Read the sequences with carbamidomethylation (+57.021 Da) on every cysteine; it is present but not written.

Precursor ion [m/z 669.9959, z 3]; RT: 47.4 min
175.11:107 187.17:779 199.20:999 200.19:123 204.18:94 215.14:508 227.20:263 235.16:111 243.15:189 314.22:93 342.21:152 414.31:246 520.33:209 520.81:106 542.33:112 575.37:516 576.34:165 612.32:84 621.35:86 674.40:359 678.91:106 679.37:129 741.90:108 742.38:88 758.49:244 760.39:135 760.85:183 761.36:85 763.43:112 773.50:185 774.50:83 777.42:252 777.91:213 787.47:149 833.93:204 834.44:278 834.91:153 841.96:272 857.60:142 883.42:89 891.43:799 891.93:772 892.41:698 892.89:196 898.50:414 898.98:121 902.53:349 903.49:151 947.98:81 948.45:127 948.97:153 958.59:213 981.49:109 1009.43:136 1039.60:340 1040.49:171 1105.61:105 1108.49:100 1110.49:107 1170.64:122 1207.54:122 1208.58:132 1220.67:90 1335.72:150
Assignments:
| m/z | ion |
|---|---|
| 175.11 | y1 |
| 575.37 | y5 |
| 674.40 | y6 |
| 773.50 | y7 |
| 902.53 | y8 |
| 1039.60 | y9 |
| 520.33 | y9^2 |
| 1170.64 | y10 |
| 621.35 | y11^2 |
| 678.91 | y12^2 |
| 760.39 | y13^2 |
| 833.93 | y14^2 |
| 891.43 | y15^2 |
| 947.98 | y16^2 |
| 227.20 | b2 |
| 342.21 | b3 |
| 199.20 | a2 |
| 314.22 | a3 |
| 576.34 | y5 isotope |
| 774.50 | y7 isotope |
| 903.49 | y8 isotope |
| 1040.49 | y9 isotope |
Matches:
* LIDFYDAMHEVVPTAMR (0.99)
Modified residues: none
Formula: C90H138N22O26S2
Theoretical neutral mass: 2006.9594 Da
Mass error: +3.2 ppm
Matched intensity: 40%
Taxon: Nitrosopumilus maritimus
Stretches of unproven order: P13-M16

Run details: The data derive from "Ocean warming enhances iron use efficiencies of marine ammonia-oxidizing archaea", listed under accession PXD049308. Species sampled: Nitrosopumilus maritimus SCM1. The sample: strain: SCM1; material: whole cells; medium: trace metal clean medium with 1 mM ammonia. Digest: trypsin. For these measurements the instrument was Orbitrap Fusion. Fragment masses are of low resolution, good to about 0.5 m/z.